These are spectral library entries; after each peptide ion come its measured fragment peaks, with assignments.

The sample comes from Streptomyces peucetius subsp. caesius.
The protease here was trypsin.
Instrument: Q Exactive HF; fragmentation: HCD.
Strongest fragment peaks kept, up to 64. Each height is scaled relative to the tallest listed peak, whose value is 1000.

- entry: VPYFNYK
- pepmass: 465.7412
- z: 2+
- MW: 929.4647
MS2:
70.066 (1000) = P immonium
72.081 (725) = V immonium
74.061 (41)
84.045 (50)
84.076 (20)
84.081 (110) = K-NH3 immonium
86.097 (419)
87.056 (36) = N immonium
101.071 (27)
102.055 (39)
104.053 (23)
110.071 (71)
114.092 (96)
116.071 (23)
120.081 (70) = F immonium
129.102 (217) = y1-H2O
130.087 (59) = y1-NH3
136.076 (192) = Y immonium
143.118 (29)
147.112 (88) = y1
157.134 (29)
158.093 (31)
159.092 (38)
169.133 (104) = a2
171.113 (20)
175.119 (119)
183.114 (24)
197.129 (87) = b2
199.108 (23)
201.123 (45)
217.137 (35)
233.129 (317) = internal-PY-CO
235.107 (21)
243.134 (22)
250.119 (28)
261.123 (136) = internal-PY
262.120 (68) = internal-FN
274.187 (51)
283.145 (33) = internal-YF-CO
288.204 (35)
292.165 (25) = y2-H2O
301.493 (26)
310.177 (96) = y2
311.139 (27) = internal-YF
322.189 (20)
407.191 (34) = y3-NH3
408.192 (43) = internal-PYF
416.206 (476) = y6++
416.270 (22)
424.219 (98) = y3
425.176 (64)
501.244 (23)
522.234 (51) = internal-PYFN
554.266 (20) = y4-NH3
571.288 (253) = y4
616.267 (24)
618.339 (28)
619.839 (24)
628.357 (32)
628.850 (26)
657.305 (20)
685.290 (27)
734.350 (271) = y5
831.401 (51) = y6
$$$$
Probability: 99%

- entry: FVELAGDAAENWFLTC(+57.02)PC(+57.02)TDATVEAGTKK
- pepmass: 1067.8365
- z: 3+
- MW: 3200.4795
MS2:
220.153 (149)
229.117 (198) = internal-VE
240.134 (248)
243.134 (157) = internal-EL
244.093 (118) = internal-EN
247.144 (873) = b2
256.129 (92)
261.160 (92) = internal-FL
296.162 (93) = internal-ELA-H2O
300.155 (104) = internal-VEA
301.528 (106)
310.212 (107)
314.172 (97) = internal-ELA
315.130 (122) = internal-AEN
318.181 (90)
342.203 (127) = internal-VEL
355.198 (112)
363.186 (130)
376.187 (815) = b3
380.192 (199)
433.276 (151) = y4
447.226 (110)
485.309 (238)
489.271 (149) = b4
504.315 (255) = y5
510.257 (100)
515.285 (90)
570.292 (121)
597.290 (282)
611.318 (91)
633.357 (208) = y6
650.384 (156)
669.359 (118)
689.343 (195) = y13++
696.345 (100)
697.362 (103)
783.388 (262)
833.465 (126) = y8
896.472 (173)
904.514 (236) = y9
940.473 (161)
967.503 (198)
1000.510 (117)
1069.533 (109)
1096.550 (194)
1120.594 (178) = y11
1169.672 (94)
1195.610 (103)
1237.681 (90)
1296.659 (127)
1353.690 (176)
1354.689 (195)
1357.621 (107)
1365.671 (102)
1377.668 (1000) = y13
1424.714 (135)
1537.699 (326) = y14
1592.828 (468)
1593.832 (505)
1607.842 (103)
1608.847 (141)
1638.745 (434) = y15
1751.832 (299) = y16
1898.908 (198) = y17
$$$$
Probability: 99%

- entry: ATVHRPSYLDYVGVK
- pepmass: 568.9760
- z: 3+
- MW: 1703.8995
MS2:
120.081 (400)
127.087 (130)
129.103 (1000) = y1-H2O
130.086 (626) = y1-NH3
136.076 (834) = Y immonium
143.118 (532)
145.097 (261) = a2
147.113 (804) = y1
155.081 (160) = b2-H2O
158.093 (101)
159.092 (144)
173.092 (281) = b2
173.128 (358)
175.119 (623)
183.149 (458)
187.145 (197)
197.129 (284)
199.108 (226)
201.124 (146)
211.144 (176)
212.103 (115)
215.139 (115)
227.102 (302)
240.134 (160)
246.181 (227) = y2
254.150 (104) = b3-H2O
277.140 (107)
294.168 (99)
303.203 (379) = y3
341.146 (144)
369.187 (137)
385.220 (225)
386.243 (169)
402.269 (106) = y4
403.216 (167)
435.216 (166)
440.215 (111)
456.257 (509)
457.267 (103)
478.588 (153) = y12+++
541.347 (754)
565.333 (224) = y5
566.281 (114)
570.785 (325) = b10++
570.871 (141)
571.294 (178)
594.793 (110)
595.291 (132)
609.299 (122)
668.441 (121)
680.365 (179) = y6
685.386 (180)
717.380 (570) = y12++
729.353 (153)
766.913 (242) = y13++
779.376 (137)
781.501 (187)
869.421 (246)
892.419 (214)
934.508 (103)
968.492 (156)
1120.559 (103)
1131.552 (142)
1140.591 (267) = b10
$$$$
Probability: 99%

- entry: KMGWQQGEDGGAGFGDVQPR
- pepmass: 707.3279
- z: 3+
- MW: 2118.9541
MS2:
147.113 (43)
158.092 (47) = y1-NH3
159.077 (29) = internal-GE-CO
159.091 (125) = W immonium
169.134 (30)
173.055 (31) = internal-DG
175.119 (187) = y1
177.102 (262) = internal-GF-CO
186.088 (51) = internal-QG
187.071 (86) = internal-GE
187.144 (33)
197.105 (35)
201.122 (46)
205.098 (64) = internal-GF
212.140 (41)
226.109 (92)
228.135 (60) = internal-VQ
229.119 (42)
230.079 (46) = internal-DGG
240.097 (75)
242.150 (49)
255.145 (140) = y2-NH3
256.201 (83)
257.124 (61) = internal-QQ
257.156 (36)
262.118 (35) = internal-GFG
272.172 (321) = y2
285.153 (41)
294.121 (39)
297.155 (37)
298.108 (37)
301.507 (42)
302.097 (40) = internal-GED
320.126 (32) = internal-FGD
383.204 (44) = y3-NH3
397.210 (50)
400.231 (125) = y3
477.257 (36)
499.301 (571) = y4
614.323 (195) = y5
615.316 (85)
631.308 (54) = b5
671.348 (1000) = y6
691.368 (69)
742.350 (42)
759.361 (73) = b6
786.372 (38)
788.400 (43)
816.376 (48) = b7
818.418 (253) = y7
875.438 (562) = y8
904.457 (48)
946.469 (66) = y9
1003.493 (59) = y10
1019.501 (80)
1060.485 (80) = p++
1174.489 (74) = b11
1175.515 (105)
1189.606 (74)
1245.521 (59) = b12
1246.541 (50)
1302.545 (77) = b13
1303.571 (58)
1750.029 (38)
$$$$
Probability: 99%

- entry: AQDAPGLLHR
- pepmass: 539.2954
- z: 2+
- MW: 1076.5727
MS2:
84.045 (165) = Q-NH3 immonium
84.082 (163)
86.097 (525) = L/I immonium
89.072 (282)
101.071 (350) = Q immonium
110.072 (311) = H immonium
112.087 (63) = R-NH3 immonium
119.082 (70)
120.081 (127)
129.066 (80)
129.102 (350)
130.086 (86)
136.076 (252)
143.118 (161)
147.113 (91)
155.082 (86) = internal-PG
158.092 (68) = y1-NH3
166.050 (106)
169.097 (80) = internal-AP
171.077 (107)
172.108 (78) = a2
173.130 (78)
175.119 (639) = y1
183.077 (247) = b2-NH3
186.088 (97)
186.124 (86)
187.108 (381)
198.089 (60)
200.103 (382) = b2
201.123 (88)
224.318 (157)
244.093 (194) = internal-QD
266.126 (59)
272.172 (582)
283.178 (102)
298.104 (156) = b3-NH3
301.502 (91)
306.119 (74)
312.178 (106) = y2
315.130 (557) = b3
324.131 (224)
339.682 (59)
341.157 (94)
346.713 (191) = y6++
369.141 (89) = b4-NH3
425.263 (79) = y3
452.186 (230)
518.622 (55)
595.368 (103) = y5
618.322 (214)
632.300 (95)
692.421 (1000) = y6
702.327 (61)
724.326 (55)
733.399 (59)
746.408 (61)
763.459 (260) = y7
805.391 (223)
806.384 (82)
814.469 (56)
815.462 (77)
836.388 (110)
848.451 (70)
878.482 (264) = y8
$$$$
Probability: 99%